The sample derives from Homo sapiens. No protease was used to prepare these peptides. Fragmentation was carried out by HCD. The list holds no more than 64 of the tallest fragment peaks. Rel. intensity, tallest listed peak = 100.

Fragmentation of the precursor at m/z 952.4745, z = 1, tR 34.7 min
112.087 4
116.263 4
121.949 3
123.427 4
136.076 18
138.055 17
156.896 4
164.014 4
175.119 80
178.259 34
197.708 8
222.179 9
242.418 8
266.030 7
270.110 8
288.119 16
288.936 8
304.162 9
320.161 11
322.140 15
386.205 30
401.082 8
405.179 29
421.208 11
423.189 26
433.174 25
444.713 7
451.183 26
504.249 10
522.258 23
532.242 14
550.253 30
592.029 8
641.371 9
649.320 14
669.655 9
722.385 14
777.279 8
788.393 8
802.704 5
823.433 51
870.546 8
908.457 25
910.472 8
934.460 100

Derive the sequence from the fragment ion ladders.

With m/z 952.4745 and charge 1+, the precursor has a neutral mass of 951.467 Da.

y ions in order from the C-terminus, measured from water plus a proton (19.018):
y1 175.119: +156.101 = R
y2 304.162: +129.043 = E
y? 722.385: +418.223 = an unresolved gap
y? 823.433: +101.048 = T
Mass difference, last y ion to MH+: 129.04 = E

Starting from a proton (1.007), the b series reads from the N-terminus:
b? 288.119: +287.112 = a gap, perhaps T + W
b? 451.183: +163.064 = Y
b? 550.253: +99.070 = V
b? 649.320: +99.067 = V
Last b ion to MH+ minus water: 285.14 = a gap, perhaps E + R, or V + W

Given the precursor mass, the b ion at 288.119 and the y ion at 722.385 break bonds that are 57.02 apart: G

We match the spectrum to ETGYVVER, calculated mass 951.466 Da.

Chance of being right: 99%
What each peak is: 934.460: precursor-H2O, 175.119: y1, 823.433: y7, 550.253: b5, 451.183: b4, 423.189: a4, 433.174: b4-H2O, 522.258: a5, 136.076: imm. Y, 288.119: b3, 322.140: int(TGY), 649.320: b6, 532.242: b5-H2O, 722.385: y6, 421.208: int(TGYV), 320.161: int(GYV), 304.162: y2, 112.087: imm. R-NH3